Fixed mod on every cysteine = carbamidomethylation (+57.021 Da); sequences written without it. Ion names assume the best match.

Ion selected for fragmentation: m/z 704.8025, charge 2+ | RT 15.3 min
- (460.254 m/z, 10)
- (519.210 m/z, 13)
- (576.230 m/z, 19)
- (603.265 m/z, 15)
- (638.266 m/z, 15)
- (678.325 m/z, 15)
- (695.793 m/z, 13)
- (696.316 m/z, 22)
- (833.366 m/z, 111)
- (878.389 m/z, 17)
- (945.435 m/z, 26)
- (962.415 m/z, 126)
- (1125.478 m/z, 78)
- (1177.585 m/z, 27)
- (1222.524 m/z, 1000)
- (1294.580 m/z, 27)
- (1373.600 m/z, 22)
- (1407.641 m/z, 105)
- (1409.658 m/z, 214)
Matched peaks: y4 460.254, int. PYEE 519.210, b5 576.230, prec-H2O++ 695.793, y7 833.366, y8 962.415, y9 1125.478, y10 1222.524
Candidates, best first: {"DAPYEEDEDVAR": "90%"}
Modified residues: none | Matched intensity: 73% | Cleavages seen: 5 of 11 | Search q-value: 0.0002 | Precursor neutral mass: 1407.590 Da | Order not shown by the fragments: D1-A2, E6-E8, D9-R12

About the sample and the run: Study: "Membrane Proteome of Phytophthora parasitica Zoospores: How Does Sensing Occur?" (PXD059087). The sample analysed here came from Phytophthora nicotianae. Sample conditions: material: zoospore flagella membrane fraction; time: zoospore stage; medium: V8 liquid medium, then 2% water agar for 7 days, zoospores released in water; extract: membrane-enriched (Mem-PER), SDS-PAGE gel band in-gel tryptic digest. Digestion was done with trypsin. The experiment used timsTOF Pro as its mass spectrometer.